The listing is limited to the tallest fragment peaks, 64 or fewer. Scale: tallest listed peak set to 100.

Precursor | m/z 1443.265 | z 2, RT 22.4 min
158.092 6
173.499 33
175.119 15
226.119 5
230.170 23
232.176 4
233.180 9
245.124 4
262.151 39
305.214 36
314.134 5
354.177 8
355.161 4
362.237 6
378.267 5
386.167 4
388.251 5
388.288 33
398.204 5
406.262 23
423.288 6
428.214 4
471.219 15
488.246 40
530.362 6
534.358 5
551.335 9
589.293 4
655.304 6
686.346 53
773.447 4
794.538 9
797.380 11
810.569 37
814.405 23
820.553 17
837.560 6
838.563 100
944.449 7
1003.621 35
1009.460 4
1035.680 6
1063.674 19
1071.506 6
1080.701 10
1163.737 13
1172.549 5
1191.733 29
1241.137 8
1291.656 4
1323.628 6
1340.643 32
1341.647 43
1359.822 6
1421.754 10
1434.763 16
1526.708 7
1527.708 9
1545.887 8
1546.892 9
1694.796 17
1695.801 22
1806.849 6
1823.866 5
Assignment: [TMTpro]-TK[TMTpro]PQQPAGEPATQEQPTPESR (99%)
Theoretical neutral mass: 2884.5176 Da
Matched intensity: 75%
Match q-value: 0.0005
From protein: Rabphilin-3A (Rph3a, P47709)
Location: 172-192
Observed mass: 2884.515 Da
Order not fixed by the main ion series: P3-Q4, P6-A7, G8-E9, P10-A11, Q13-E14, P18-E19
Interpreted peaks: 175.119 -> y1; 262.151 -> y2; 488.246 -> y4; 589.293 -> y5; 686.346 -> y6; 814.405 -> y7; 1071.506 -> y9; 1172.549 -> y10; 1340.643 -> y12; 1526.708 -> y14; 1694.796 -> y16; 406.262 -> b1; 838.563 -> b2; 1063.674 -> b4; 1191.733 -> b5; 1359.822 -> b7; 1545.887 -> b9; 158.092 -> y1-NH3; 245.124 -> y2-NH3; 471.219 -> y4-NH3; 797.380 -> y7-NH3; 1323.628 -> y12-NH3; 820.553 -> b2-H2O; 378.267 -> a1; 810.569 -> a2; 1035.680 -> a4; 1163.737 -> a5; 1434.763 -> parent-NH3^2+; 226.119 -> int(PQ); 314.134 -> int(PES); 354.177 -> int(PQQ); 355.161 -> int(EQP); 386.167 -> int(QEQ); 398.204 -> int(PATQ); 530.362 -> int(K[TMTpro]P); 655.304 -> int(PATQEQ); 305.214 -> intact tag; 1341.647 -> y12 isotope; 1527.708 -> y14 isotope; 1546.892 -> b9 isotope; 1695.801 -> y16 isotope

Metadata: This one is from Rattus norvegicus. The sample: material: whole brain. Proteins were cut into peptides with trypsin. Acquisition details: instrument Orbitrap Fusion, fragmentation HCD.